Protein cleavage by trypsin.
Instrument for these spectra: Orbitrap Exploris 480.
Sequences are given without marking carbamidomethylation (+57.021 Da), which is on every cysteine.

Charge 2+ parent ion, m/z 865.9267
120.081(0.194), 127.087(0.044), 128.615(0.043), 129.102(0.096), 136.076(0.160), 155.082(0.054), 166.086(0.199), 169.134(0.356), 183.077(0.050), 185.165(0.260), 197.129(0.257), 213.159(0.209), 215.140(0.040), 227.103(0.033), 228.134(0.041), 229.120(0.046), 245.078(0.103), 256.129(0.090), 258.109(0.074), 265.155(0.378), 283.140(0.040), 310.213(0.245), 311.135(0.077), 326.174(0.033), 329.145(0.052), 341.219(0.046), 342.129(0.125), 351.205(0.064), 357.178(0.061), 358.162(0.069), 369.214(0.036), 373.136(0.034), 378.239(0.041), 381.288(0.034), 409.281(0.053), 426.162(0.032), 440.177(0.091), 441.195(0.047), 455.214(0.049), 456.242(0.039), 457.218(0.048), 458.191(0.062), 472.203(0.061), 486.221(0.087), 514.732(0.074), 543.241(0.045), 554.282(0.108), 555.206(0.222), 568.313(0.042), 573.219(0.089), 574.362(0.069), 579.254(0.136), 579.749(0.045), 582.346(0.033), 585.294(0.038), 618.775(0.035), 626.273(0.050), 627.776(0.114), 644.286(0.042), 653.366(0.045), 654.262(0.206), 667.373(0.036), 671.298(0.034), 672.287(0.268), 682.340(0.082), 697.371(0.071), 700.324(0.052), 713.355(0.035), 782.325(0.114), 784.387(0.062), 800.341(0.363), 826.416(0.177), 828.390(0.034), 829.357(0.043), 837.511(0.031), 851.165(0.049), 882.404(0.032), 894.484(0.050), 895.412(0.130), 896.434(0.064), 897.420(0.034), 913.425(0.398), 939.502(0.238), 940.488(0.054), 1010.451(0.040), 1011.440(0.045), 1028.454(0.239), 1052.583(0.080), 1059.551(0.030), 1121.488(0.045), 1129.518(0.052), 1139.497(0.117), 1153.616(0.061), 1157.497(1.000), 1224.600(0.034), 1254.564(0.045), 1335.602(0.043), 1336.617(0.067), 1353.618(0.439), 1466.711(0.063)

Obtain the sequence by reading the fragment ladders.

From precursor m/z 865.9267 and charge 2+, the neutral mass comes to 1729.839 Da.

y series from the C-terminal end, starting value H2O + H+ (19.018):
y1 166.086: +147.068 = F
y2 265.155: +99.069 = V
y3 378.239: +113.084 = L/I
y5 574.362: +196.123 = a gap (could be P + V, in either order)
Step from the last y ion to MH+: 1156.48 = a gap that this step does not resolve

b ladder from the N-terminus, baseline proton = 1.007:
b 258.109: +257.102 = a gap (could be A + W, or C(+57.02) + P, or E + Q, in either order)
b 329.145: +71.036 = A
b 458.191: +129.046 = E
b 573.219: +115.028 = D
b 672.287: +99.068 = V
b 800.341: +128.054 = Q
b 913.425: +113.084 = L/I
b 1028.454: +115.029 = D
b 1157.497: +129.043 = E
b 1254.564: +97.067 = P
b 1353.618: +99.054 = V
b 1466.711: +113.093 = L/I
Delta mass, final b ion to full peptide (MH+ minus water): 246.12 = a gap (could be F + V, in either order)

The steps fix (257.102 Da)AEDVQLDEPVLVF, where a mass stands for residues that they leave open. L stands for leucine or isoleucine, which have the same mass.

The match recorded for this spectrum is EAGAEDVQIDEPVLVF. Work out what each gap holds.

Gap 257.102 -> EAG (257.101)
The peptide's calculated mass is 1729.841 Da.

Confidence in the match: 0.99
Assigned peaks: y1 at 166.086, y2 at 265.155, y3 at 378.239, y5 at 574.362, b3 at 258.109, b4 at 329.145, b5 at 458.191, b6 at 573.219, b7 at 672.287, b8 at 800.341, b9 at 913.425, b10 at 1028.454, b11 at 1157.497, b12 at 1254.564, b13 at 1353.618, b14 at 1466.711, b2-18 at 183.077, b4-18 at 311.135, b5-18 at 440.177, b6-18 at 555.206, b8-18 at 782.325, b9-18 at 895.412, b10-18 at 1010.451, b10-17 at 1011.440, b11-18 at 1139.497, b13-18 at 1335.602, a7 at 644.286, internal-PV-28 at 169.134, internal-VL-28 at 185.165, internal-PV at 197.129, internal-VL at 213.159, internal-EP at 227.103, internal-VQ at 228.134, internal-ID at 229.120, internal-ED at 245.078, internal-PVL at 310.213, internal-EPV at 326.174, internal-VQI at 341.219, internal-DEP at 342.129, internal-QID at 357.178, internal-IDE at 358.162, internal-GAED at 373.136, internal-PVLV at 409.281, internal-DEPV at 441.195, internal-IDEP at 455.214, internal-EDVQ at 472.203, internal-QIDE at 486.221, imm(F) at 120.081, b13-18+i at 1336.617